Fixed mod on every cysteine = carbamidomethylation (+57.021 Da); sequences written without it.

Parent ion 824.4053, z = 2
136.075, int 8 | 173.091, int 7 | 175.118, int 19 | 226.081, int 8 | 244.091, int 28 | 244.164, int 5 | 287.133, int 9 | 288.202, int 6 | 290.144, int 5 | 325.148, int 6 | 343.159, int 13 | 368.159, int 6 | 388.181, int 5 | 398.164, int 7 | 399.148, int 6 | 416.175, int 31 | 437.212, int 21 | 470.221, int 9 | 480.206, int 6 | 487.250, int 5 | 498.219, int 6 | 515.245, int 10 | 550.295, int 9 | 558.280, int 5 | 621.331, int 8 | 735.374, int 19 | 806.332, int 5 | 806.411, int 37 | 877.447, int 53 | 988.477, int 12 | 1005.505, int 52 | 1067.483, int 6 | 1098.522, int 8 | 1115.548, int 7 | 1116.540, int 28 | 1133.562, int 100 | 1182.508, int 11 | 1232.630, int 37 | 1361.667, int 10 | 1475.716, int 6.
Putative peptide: TANEVQQAANAIFDR (high)
Calculated mass: 1646.8012 Da
Matched intensity: 89%
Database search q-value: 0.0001
Measured neutral mass: 1646.796 Da
Order taken from the database: T1-A2
Ions assigned: 173.091 -> b2, 175.118 -> y1, 226.081 -> internal NE-H2O, 244.091 -> internal NE, 287.133 -> b3, 290.144 -> y2, 325.148 -> internal NEV-H2O, 343.159 -> internal NEV, 388.181 -> a4, 398.164 -> b4-H2O, 399.148 -> b4-NH3, 416.175 -> b4, 437.212 -> y3, 487.250 -> a5, 498.219 -> b5-NH3, 515.245 -> b5, 550.295 -> y4, 558.280 -> y10-H2O++, 621.331 -> y5, 735.374 -> y6, 806.411 -> y7, 877.447 -> y8, 988.477 -> y9-NH3, 1005.505 -> y9, 1115.548 -> y10-H2O, 1116.540 -> y10-NH3, 1133.562 -> y10, 1232.630 -> y11, 1361.667 -> y12, 1475.716 -> y13

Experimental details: The proteins were cleaved with trypsin. Acquisition: HCD on Orbitrap Fusion Lumos.